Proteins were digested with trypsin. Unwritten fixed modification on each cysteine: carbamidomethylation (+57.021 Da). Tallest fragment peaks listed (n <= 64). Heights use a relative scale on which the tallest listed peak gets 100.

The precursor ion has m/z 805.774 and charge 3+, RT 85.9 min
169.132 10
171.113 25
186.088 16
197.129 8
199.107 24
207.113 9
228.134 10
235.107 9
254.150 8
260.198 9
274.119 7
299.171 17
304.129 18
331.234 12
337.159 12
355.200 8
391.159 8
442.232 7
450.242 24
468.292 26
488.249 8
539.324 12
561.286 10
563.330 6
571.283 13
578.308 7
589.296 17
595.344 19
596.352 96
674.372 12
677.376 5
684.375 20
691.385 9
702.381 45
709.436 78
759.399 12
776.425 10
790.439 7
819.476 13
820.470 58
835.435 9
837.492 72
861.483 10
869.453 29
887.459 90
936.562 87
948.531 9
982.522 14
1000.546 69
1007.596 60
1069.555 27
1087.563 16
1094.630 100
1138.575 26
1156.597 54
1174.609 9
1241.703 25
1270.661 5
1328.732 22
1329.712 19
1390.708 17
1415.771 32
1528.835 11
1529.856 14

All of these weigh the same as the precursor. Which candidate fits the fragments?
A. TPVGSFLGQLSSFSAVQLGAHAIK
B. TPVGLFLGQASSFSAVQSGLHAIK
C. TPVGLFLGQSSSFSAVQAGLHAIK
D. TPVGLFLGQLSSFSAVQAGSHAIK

Answer: A
The b and y ions that match come to 24 for A, 5 for B, 16 for C and 5 for D.

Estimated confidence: probable
Competing matches: PTVGSFLGQLSSFSAVQLGAHAIK [unlikely]
Peak labels (first sequence):
- 260.20: y2+ +IK
- 331.23: y3+ +A
- 468.29: y4+ +H
- 539.32: y5+ +A
- 596.35: y6+ +G
- 709.44: y7+ +L
- 837.49: y8+ +Q
- 936.56: y9+ +V
- 1007.60: y10+ +A
- 1094.63: y11+ +S
- 1241.70: y12+ +F
- 1328.73: y13+ +S
- 1415.77: y14+ +S
- 1528.84: y15+ +L
- 199.11: b2+ +TP
- 355.20: b4+ +VG
- 442.23: b5+ +S
- 589.30: b6+ +F
- 702.38: b7+ +L
- 759.40: b8+ +G
- 887.46: b9+ +Q
- 1000.55: b10+ +L
- 1087.56: b11+ +S
- 1174.61: b12+ +S
- 820.47: y8-NH3+
- 571.28: b6-H2O+
- 684.38: b7-H2O+
- 869.45: b9-H2O+
- 982.52: b10-H2O+
- 1069.56: b11-H2O+
- 1156.60: b12-H2O+
- 1390.71: b14-H2O+
- 171.11: a2+
- 169.13: PV-CO internal
- 186.09: GQ internal
- 197.13: PV internal
- 207.11: SF-CO internal
- 228.13: VQ internal
- 235.11: SF internal
- 254.15: PVG internal
- 299.17: LGQ internal
- 337.16: GAHA internal
- 488.25: PVGSF internal